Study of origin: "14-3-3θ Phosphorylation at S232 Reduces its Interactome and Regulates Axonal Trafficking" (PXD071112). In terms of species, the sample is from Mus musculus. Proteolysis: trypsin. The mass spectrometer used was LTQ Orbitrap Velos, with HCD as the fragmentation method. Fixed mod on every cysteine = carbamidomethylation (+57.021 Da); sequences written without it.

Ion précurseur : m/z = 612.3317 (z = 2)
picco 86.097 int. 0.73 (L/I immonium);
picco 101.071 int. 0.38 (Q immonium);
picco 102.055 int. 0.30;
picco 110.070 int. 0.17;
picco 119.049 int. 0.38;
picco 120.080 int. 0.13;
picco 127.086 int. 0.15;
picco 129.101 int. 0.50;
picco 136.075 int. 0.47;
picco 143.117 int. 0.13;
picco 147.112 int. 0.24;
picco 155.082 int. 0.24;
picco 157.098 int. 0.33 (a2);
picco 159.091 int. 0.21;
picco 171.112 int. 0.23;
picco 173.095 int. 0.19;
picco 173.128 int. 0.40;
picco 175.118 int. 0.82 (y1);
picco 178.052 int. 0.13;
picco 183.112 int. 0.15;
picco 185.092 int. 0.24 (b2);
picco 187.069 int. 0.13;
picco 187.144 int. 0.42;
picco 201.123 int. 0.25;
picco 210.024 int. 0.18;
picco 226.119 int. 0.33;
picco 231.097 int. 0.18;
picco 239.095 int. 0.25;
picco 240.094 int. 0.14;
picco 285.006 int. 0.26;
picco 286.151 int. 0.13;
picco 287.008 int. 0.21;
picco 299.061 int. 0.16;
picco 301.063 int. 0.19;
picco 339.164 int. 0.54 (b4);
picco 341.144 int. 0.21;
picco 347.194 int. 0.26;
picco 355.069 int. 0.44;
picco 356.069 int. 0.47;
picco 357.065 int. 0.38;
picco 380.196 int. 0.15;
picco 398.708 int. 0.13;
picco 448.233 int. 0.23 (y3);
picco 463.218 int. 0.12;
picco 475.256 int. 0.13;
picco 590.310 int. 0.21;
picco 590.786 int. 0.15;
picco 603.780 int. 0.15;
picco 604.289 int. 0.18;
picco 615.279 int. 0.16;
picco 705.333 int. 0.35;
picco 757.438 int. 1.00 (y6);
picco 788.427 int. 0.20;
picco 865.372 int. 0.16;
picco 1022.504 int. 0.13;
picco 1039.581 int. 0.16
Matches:
#1 SPGPQPVLCLR [95%]
Chemical formula: C53H90N16O15S; Precursor mass error: -0.3 ppm; Bond coverage: 5 of 10; From protein: Rho guanine nucleotide exchange factor 10-like protein (Arhgef10l, A2AWP8); Residues: 919-929; Organism: Mus musculus; Precursor neutral mass: 1222.649 Da; Residues the ladder does not order: S1-P2, G3-P4, P6-L8, C9-L10